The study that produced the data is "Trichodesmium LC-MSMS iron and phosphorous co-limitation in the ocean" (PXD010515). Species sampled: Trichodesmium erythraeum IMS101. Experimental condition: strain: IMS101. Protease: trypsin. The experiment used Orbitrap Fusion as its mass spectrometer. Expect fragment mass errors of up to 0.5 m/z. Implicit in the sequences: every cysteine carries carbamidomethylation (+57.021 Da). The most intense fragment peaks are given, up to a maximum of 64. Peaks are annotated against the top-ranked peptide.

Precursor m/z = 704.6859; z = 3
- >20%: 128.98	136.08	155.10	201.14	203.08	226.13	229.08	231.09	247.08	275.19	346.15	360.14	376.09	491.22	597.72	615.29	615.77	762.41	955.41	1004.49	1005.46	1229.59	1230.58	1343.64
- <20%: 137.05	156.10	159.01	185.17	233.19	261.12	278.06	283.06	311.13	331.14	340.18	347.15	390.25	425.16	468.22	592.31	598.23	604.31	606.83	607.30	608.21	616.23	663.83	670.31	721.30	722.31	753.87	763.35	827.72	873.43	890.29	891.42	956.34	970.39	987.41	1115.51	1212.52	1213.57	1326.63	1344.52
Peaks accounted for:
275.19,y2 +KK
390.25,y3 +D
491.22,y4 +T
604.31,y5 +I
762.41,y7 +GT
1004.49,y9 +NQ
1229.59,y11 +PQ
615.29,y11^2
1343.64,y12 +N
753.87,y13^2 +Y
827.72,y14^2 +F
231.09,b2 +VM
346.15,b3 +D
873.43,y8-NH3
1115.51,y10-NH3
1326.63,y12-NH3
203.08,a2
136.08,immonium Y
763.35,y7 13C
1005.46,y9 13C
1230.58,y11 13C
1344.52,y12 13C
Putative peptide: VMDLFYNPQNQGTITDKK (0.99)
Modifications: none | Formula: C93H146N24O30S | Monoisotopic mass: 2111.0357 Da